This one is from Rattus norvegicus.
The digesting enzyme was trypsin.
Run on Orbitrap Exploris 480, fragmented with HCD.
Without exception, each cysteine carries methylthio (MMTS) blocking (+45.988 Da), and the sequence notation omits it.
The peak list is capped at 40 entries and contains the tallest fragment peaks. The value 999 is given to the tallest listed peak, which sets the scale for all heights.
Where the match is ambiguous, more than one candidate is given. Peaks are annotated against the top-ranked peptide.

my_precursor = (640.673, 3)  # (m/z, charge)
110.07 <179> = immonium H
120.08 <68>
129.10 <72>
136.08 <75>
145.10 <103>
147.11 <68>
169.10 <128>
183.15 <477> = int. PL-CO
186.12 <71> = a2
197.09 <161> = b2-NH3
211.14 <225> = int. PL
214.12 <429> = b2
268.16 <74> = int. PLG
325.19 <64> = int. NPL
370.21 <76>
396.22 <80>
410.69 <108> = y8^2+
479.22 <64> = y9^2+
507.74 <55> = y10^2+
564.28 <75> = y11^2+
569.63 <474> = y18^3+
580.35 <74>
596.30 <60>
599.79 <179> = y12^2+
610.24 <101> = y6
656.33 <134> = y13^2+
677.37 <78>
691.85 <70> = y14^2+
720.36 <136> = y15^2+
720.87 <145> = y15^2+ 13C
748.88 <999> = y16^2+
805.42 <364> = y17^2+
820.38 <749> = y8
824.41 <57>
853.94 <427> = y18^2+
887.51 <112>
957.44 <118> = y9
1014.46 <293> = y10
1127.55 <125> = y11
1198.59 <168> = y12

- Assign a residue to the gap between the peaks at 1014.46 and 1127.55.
  A gap of 113.09 fits leucine or isoleucine (L/I), residue mass 113.08.

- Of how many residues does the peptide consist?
  Its length is 20 residues.

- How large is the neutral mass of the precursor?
  Result 1918.997 Da; calc: (m/z − 1.00728) × 3.

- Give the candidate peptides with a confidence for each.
  VNPLGGAIALGHPLGCTGAR
Est. probability: 0.99